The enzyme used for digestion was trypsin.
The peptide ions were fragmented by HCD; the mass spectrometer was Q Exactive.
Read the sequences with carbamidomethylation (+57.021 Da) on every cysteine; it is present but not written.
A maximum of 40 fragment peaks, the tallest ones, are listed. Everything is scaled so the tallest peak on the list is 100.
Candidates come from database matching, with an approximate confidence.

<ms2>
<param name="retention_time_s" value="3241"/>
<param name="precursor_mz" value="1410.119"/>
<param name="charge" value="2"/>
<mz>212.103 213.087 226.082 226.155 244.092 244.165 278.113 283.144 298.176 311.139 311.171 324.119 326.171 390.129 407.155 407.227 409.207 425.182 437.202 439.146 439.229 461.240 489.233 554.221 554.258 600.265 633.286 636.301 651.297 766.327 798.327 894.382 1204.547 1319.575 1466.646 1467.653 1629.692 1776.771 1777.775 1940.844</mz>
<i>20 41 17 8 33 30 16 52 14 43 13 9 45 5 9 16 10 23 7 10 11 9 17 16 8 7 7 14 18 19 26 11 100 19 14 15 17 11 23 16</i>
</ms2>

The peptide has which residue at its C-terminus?
Lysine (K).

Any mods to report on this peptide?
Nope.

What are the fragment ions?
y_2 = 244.165 | y_3 = 407.227 | y_5 = 651.297 | y_6 = 766.327 | y_7 = 894.382 | y_10 = 1204.547 | y_11 = 1319.575 | y_12 = 1466.646 | y_13 = 1629.692 | y_14 = 1776.771 | b_2 = 311.139 | y_2-H2O = 226.155 | y_5-H2O = 633.286 | a_2 = 283.144 | int. PN = 212.103 | int. PD = 213.087 | int. QD = 244.092 | int. PNV = 311.171 | int. PDI = 326.171 | int. PNVQ = 439.229 | int. PDIY = 489.233 | int. PNVQD = 554.258 | int. PDIYF = 636.301 | y_12+i = 1467.653

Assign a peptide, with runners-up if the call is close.
FYDEPDIYFYFDPNVQDEDYPK (90%)

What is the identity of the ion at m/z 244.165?
m/z 244.165 represents y_2, namely the last 2 residues (PK), charge 1+.

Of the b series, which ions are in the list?
b2.

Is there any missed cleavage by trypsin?
No.